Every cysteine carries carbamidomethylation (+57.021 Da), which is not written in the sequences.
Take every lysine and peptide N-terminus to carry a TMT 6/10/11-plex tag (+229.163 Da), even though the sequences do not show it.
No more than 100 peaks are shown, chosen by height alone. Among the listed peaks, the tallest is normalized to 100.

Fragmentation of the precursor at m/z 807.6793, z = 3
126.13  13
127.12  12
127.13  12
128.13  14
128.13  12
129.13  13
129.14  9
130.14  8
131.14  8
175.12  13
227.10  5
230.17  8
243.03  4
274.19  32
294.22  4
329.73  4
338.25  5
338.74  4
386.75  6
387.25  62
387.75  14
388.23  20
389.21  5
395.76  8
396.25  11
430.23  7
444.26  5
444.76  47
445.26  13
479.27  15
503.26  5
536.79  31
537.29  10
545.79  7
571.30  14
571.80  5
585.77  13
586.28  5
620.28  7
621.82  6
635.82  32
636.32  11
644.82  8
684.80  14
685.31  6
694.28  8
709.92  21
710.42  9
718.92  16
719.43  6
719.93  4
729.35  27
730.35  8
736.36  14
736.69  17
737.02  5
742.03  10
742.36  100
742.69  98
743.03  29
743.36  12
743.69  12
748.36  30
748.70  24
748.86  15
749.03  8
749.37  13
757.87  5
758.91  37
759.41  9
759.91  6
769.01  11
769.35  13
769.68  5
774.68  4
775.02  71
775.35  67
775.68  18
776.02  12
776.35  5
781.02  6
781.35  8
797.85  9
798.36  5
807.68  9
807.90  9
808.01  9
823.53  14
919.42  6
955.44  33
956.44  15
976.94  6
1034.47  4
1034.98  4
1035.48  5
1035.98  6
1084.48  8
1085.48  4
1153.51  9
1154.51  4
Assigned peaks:
175.12 → y(1) +R
274.19 → y(2) +V
388.23 → y(3) +N
503.26 → y(4) +D
729.35 → y(6) +PE
955.44 → y(8) +PE
1084.48 → y(9) +E
294.22 → b(1)^2+ +K
329.73 → b(2)^2+ +A
387.25 → b(3)^2+ +D
444.76 → b(4)^2+ +D
585.77 → b(6)^2+ +S(ph)D
479.27 → b(5)-H3PO4^2+
1153.51 → b(6)-NH3
536.79 → b(6)-H3PO4^2+
620.28 → b(7)-H3PO4^2+
684.80 → b(8)-H3PO4^2+
797.85 → b(10)-H3PO4^2+
775.02 → precursor-H3PO4^3+
807.68 → precursor^3+
227.10 → int(EP)
230.17 → cleaved tag
126.13 → tag reporter
127.12 → tag reporter
127.13 → tag reporter
128.13 → tag reporter
128.13 → tag reporter
129.13 → tag reporter
129.14 → tag reporter
130.14 → tag reporter
131.14 → tag reporter
387.75 → b(3)^2+ isotope
445.26 → b(4)^2+ isotope
537.29 → b(6)-H3PO4^2+ isotope
586.28 → b(6)^2+ isotope
685.31 → b(8)-H3PO4^2+ isotope
730.35 → y(6) isotope
775.35 → precursor-H3PO4^3+ isotope
775.68 → precursor-H3PO4^3+ 2nd isotope
776.02 → precursor-H3PO4^3+ 3rd isotope
798.36 → b(10)-H3PO4^2+ isotope
808.01 → precursor^3+ isotope
956.44 → y(8) isotope
1085.48 → y(9) isotope
1154.51 → b(6)-NH3 isotope
Assignment: KADDS(ph)DS(ph)EPEPEDNVR (confidence 99%)
Modified residues: phosphorylation on S5 and phosphorylation on S7
Formula: C87[13C]8H153N23[15N]2O44P2
Monoisotopic mass: 2420.0188 Da
Precursor mass error: -1.1 ppm
Matched intensity: 50%
Backbone bonds with an ion: 12 of 15
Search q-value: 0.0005
From protein: 5'-3' exoribonuclease (xrn2, A0A0R4ISJ3)
Taxon: Danio rerio
Measured neutral mass: 2420.016 Da
Order not shown by the fragments: S5-D6, P9-E10, P11-E12

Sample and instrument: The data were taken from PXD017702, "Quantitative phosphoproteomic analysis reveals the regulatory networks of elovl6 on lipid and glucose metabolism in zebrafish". The sample originates from Danio rerio. Recorded for this sample: material: liver; extract: IMAC phosphopeptide enrichment; tmt mix: wild type and elovl6 knockout livers. Digested with trypsin. Spectra were acquired by HCD fragmentation; the instrument was Q Exactive Plus.